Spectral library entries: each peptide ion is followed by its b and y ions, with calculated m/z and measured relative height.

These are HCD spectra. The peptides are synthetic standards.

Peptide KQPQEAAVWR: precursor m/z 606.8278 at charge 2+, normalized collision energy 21
956.495 | 100 y8 / 542.780 | 22 y9²⁺ / 478.751 | 17 y8²⁺ / 257.161 | 14 b2 / 1084.553 | 6 y9 /
602.341 | 5 y5 / 361.198 | 4 y2 / 531.304 | 3 y4 / 731.383 | 2 y6 / 460.267 | 1 y3 /
611.315 | 1 b5 / 175.119 | 1 y1

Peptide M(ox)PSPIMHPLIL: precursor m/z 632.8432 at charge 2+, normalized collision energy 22
567.296 | 100 b10²⁺ / 510.754 | 47 b9²⁺ / 933.559 | 29 y8 / 245.095 | 26 b2 / 810.364 | 19 b7 /
455.323 | 17 y4 / 332.127 | 13 b3 / 1020.591 | 12 y9 / 245.186 | 9 y2 / 132.102 | 5 y1 /
723.422 | 5 y6 / 1117.644 | 4 y10 / 559.326 | 4 y10²⁺ / 592.382 | 3 y5 / 673.305 | 3 b6 /
542.264 | 3 b5 / 454.212 | 3 b8²⁺ / 405.685 | 2 b7²⁺ / 1133.585 | 2 b10 / 467.283 | 2 y8²⁺ /
836.506 | 1 y7

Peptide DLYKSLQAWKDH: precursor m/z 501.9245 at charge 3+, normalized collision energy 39
156.077 | 100 y1 / 271.104 | 69 y2 / 399.199 | 35 y3 / 585.278 | 21 y4 / 229.118 | 21 b2 /
656.315 | 21 y5 / 984.490 | 11 y8 / 607.309 | 9 b5 / 556.796 | 8 y9²⁺ / 784.374 | 4 y6 /
392.182 | 4 b3 / 200.103 | 4 y3²⁺ / 897.458 | 4 y7 / 520.277 | 3 b4 / 720.393 | 3 b6 /
492.749 | 3 y8²⁺ / 328.661 | 2 y5²⁺ / 392.690 | 2 y6²⁺ / 449.233 | 2 y7²⁺ / 848.451 | 1 b7

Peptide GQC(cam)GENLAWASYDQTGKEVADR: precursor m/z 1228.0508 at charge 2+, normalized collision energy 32
1439.676 | 100 y13 / 1368.639 | 92 y12 / 1625.755 | 85 y14 / 1003.517 | 67 y9 / 1696.792 | 51 y15 /
175.119 | 48 y1 / 774.410 | 35 y7 / 1118.544 | 34 y10 / 361.183 | 32 y3 / 1281.607 | 29 y11 /
460.251 | 29 y4 / 759.309 | 28 b7 / 875.458 | 28 y8 / 589.294 | 27 y5 / 830.346 | 26 b8 /
962.463 | 14 y17²⁺ / 346.118 | 14 b3 / 1135.511 | 13 y20²⁺ / 1016.425 | 13 b9 / 1087.463 | 13 b10 /
532.182 | 11 b5 / 290.146 | 11 y2 / 1809.877 | 9 y16 / 186.087 | 9 b2 / 646.225 | 9 b6 /
1923.920 | 8 y17 / 717.389 | 8 y6 / 905.442 | 7 y16²⁺ / 848.900 | 5 y15²⁺ / 403.139 | 5 b4 /
1055.495 | 4 y19²⁺ / 1026.985 | 4 y18²⁺ / 1174.495 | 3 b11 / 684.823 | 3 y12²⁺